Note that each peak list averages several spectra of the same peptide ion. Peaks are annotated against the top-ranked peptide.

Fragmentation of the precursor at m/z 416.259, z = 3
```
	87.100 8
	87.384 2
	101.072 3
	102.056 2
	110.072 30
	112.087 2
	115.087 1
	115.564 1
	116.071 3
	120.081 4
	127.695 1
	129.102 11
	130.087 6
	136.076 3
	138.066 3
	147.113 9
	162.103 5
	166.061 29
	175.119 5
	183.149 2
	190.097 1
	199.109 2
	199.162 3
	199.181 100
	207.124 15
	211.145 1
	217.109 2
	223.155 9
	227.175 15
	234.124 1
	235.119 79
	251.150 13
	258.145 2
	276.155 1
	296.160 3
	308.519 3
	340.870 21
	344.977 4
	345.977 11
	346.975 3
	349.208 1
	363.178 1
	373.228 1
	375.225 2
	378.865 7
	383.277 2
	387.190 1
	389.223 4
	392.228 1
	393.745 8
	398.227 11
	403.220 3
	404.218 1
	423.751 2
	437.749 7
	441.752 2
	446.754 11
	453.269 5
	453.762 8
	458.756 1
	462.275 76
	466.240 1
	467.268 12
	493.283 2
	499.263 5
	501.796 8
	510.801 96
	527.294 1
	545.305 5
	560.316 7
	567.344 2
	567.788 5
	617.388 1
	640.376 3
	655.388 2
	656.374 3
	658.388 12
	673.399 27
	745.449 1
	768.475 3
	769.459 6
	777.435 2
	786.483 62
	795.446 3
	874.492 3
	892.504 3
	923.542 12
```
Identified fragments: 101.072 = imm. Q | 102.056 = imm. E | 110.072 = imm. H | 112.087 = imm. R-NH3 | 129.102 = y1-H2O | 130.087 = y1-NH3 | 147.113 = y1 | 183.149 = int. IP-CO | 199.181 = a2 | 207.124 = int. PH-CO | 211.145 = int. IP | 223.155 = int. HL-CO | 227.175 = b2 | 235.119 = int. PH | 251.150 = int. HL | 258.145 = y2-H2O | 276.155 = y2 | 308.519 = y7 3+ | 340.870 = y8 3+ | 383.277 = int. LIR | 387.190 = y3-NH3 | 393.745 = y6 2+ | 404.218 = y3 | 453.269 = y7-H2O 2+ | 453.762 = y7-NH3 2+ | 462.275 = y7 2+ | 501.796 = y8-H2O 2+ | 510.801 = y8 2+ | 527.294 = int. IRQE | 560.316 = y4 | 567.344 = y9 2+ | 617.388 = int. PHLIR | 655.388 = y5-H2O | 656.374 = y5-NH3 | 673.399 = y5 | 745.449 = int. PHLIRQ | 768.475 = y6-H2O | 769.459 = y6-NH3 | 786.483 = y6 | 923.542 = y7
Call: IIPHLIRQEK
Probability correct: 0.99
Competing matches: -
Mods: none; Calculated mass: 1245.7557 Da; Cleavages seen: 9 of 9

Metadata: In terms of species, the sample is from Escherichia coli. Ion dissociation was performed by HCD.